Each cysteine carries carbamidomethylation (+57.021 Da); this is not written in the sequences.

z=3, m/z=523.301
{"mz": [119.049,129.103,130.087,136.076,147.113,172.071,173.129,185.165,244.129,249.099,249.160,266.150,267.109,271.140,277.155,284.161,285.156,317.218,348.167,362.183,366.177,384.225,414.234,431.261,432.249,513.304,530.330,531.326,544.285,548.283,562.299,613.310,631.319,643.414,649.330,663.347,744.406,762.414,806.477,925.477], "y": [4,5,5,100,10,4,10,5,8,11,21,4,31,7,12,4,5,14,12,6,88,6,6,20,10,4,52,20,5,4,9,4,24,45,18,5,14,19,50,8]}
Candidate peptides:
  EHVPVSIYLVNGIK, near certain, 99%
Molecular formula: C73H118N18O20
Matched intensity: 89%
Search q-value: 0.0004
Species: Burkholderia thailandensis
Measured neutral mass: 1566.881 Da
Annotation: 147.113 y1; 317.218 y3; 431.261 y4; 530.330 y5; 643.414 y6; 806.477 y7; 267.109 b2; 366.177 b3; 562.299 b5; 649.330 b6; 762.414 b7; 925.477 b8; 129.103 y1-H2O; 130.087 y1-NH3; 414.234 y4-NH3; 513.304 y5-NH3; 249.099 b2-H2O; 348.167 b3-H2O; 544.285 b5-H2O; 631.319 b6-H2O; 744.406 b7-H2O; 172.071 internal NG; 249.160 internal IY-CO; 266.150 internal PVS-H2O; 271.140 internal VNG; 277.155 internal IY; 284.161 internal PVS; 285.156 internal NGI; 384.225 internal LVNG; 136.076 immonium Y

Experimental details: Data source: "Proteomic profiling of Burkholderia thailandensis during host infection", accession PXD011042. Species listed for the study: Homo sapiens and Burkholderia thailandensis. Sample details: extract: total lysate (input); fraction: gel band 10. Digestion was done with trypsin. The instrument was Q Exactive.